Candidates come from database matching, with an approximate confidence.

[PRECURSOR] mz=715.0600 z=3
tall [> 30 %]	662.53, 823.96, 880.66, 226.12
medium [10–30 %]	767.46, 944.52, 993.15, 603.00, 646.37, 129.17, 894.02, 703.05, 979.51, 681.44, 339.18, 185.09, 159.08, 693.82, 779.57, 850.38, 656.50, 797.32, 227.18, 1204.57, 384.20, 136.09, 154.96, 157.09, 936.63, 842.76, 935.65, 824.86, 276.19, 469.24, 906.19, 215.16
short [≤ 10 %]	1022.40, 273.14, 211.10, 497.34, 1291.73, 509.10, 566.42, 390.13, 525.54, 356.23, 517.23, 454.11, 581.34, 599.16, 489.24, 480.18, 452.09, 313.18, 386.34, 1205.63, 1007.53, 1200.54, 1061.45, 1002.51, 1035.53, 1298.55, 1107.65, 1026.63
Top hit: TGPQLLELSPKEGIYIQEK, probability 99%
PTMs: none; Formula: C97H159N23O31; Monoisotopic mass: 2142.1572 Da; Precursor error: +0.4 ppm; Share of listed intensity explained: 58%; Order not shown by the fragments: G13-Y15, I16-Q17, E18-K19
Peak labels: 276.19 (y2); 517.23 (y4); 850.38 (y7); 979.51 (y8); 1107.65 (y9); 1204.57 (y10); 603.00 (y10²⁺); 1291.73 (y11); 646.37 (y11²⁺); 703.05 (y12²⁺); 767.46 (y13²⁺); 823.96 (y14²⁺); 880.66 (y15²⁺); 944.52 (y16²⁺); 993.15 (y17²⁺); 662.53 (y17³⁺); 681.44 (y18³⁺); 159.08 (b2); 384.20 (b4); 497.34 (b5); 386.34 (y3-H2O); 935.65 (y16-H2O²⁺); 480.18 (b5-NH3); 356.23 (a4); 469.24 (a5 or y12³⁺); 136.09 (imm Y); 1205.63 (y10+i)

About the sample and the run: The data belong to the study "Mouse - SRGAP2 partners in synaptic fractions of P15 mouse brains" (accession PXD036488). The analysed material came from Mus musculus. Experimental condition: strain: Swiss; material: brain synaptic membrane fraction; time: postnatal day 15; extract: co-immunoprecipitation, on-bead tryptic digest. The sample was digested using trypsin. Acquired on Orbitrap Fusion with HCD. MS2 resolution: low (0.5 m/z tolerance).